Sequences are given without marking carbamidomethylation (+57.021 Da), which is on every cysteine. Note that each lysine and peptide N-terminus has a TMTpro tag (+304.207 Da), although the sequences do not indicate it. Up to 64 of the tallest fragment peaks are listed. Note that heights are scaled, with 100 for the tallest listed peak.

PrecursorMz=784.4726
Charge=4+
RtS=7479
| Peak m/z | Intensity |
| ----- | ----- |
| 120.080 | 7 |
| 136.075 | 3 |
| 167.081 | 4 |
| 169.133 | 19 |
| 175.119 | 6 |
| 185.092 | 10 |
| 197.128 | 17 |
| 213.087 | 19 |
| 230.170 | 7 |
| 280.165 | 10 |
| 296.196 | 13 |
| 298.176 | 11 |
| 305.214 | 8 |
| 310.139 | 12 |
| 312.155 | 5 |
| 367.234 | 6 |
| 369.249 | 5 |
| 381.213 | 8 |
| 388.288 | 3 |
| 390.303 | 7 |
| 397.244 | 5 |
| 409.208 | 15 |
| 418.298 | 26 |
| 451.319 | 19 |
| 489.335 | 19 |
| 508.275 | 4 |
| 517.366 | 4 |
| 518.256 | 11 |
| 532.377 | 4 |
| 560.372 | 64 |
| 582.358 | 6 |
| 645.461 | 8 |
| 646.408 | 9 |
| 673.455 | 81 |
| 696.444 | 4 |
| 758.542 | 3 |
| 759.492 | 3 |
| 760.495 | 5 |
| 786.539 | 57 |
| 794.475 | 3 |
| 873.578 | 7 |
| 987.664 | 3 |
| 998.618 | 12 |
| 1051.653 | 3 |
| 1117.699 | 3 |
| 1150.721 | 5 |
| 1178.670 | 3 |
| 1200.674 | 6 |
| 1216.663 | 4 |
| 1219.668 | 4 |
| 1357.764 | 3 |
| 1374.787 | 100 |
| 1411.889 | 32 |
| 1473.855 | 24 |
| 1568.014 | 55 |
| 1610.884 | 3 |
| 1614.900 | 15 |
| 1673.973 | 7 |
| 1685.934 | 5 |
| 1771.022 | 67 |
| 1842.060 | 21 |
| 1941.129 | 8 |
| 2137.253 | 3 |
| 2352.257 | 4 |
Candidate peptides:
  LAAIIPDPVVAPSIVPVLKDEVDR	99%
PTMs: only the fixed ones
Mass error: +0.0 ppm
Matched intensity: 75%
Bond coverage: 15 of 23
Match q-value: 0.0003
Residues whose order the peaks leave open: P6-D7, P8-V9, S13-I14, P16-V17, L18-D20, E21-D23
Fragment assignments:
- 175.12: y1 +R
- 518.26: y4 +EVD
- 1178.67: y7 +LKD
- 1374.79: y9 +PV
- 1473.86: y10 +V
- 1673.97: y12 +SI
- 1771.02: y13 +P
- 1842.06: y14 +A
- 1941.13: y15 +V
- 2137.25: y17 +PV
- 418.30: b1 +L
- 489.34: b2 +A
- 560.37: b3 +A
- 673.46: b4 +I
- 786.54: b5 +I
- 998.62: b7 +PD
- 1357.76: y9-NH3
- 390.30: a1
- 532.38: a3
- 645.46: a4
- 758.54: a5
- 167.08: PS-H2O internal
- 169.13: PV-CO internal
- 185.09: PS internal
- 197.13: PV internal
- 213.09: PD internal
- 280.17: PSI-H2O internal
- 296.20: PVV internal
- 298.18: PSI internal
- 310.14: PDP internal
- 312.16: DPV internal
- 367.23: PVVA internal
- 369.25: AAII internal
- 397.24: PSIV internal
- 409.21: PDPV internal
- 508.28: PDPVV internal
- 305.21: cleaved tag

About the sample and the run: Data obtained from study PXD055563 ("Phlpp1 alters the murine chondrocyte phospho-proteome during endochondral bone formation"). Source species: Mus musculus. The sample was digested using trypsin. Spectra were acquired on Orbitrap Fusion Lumos.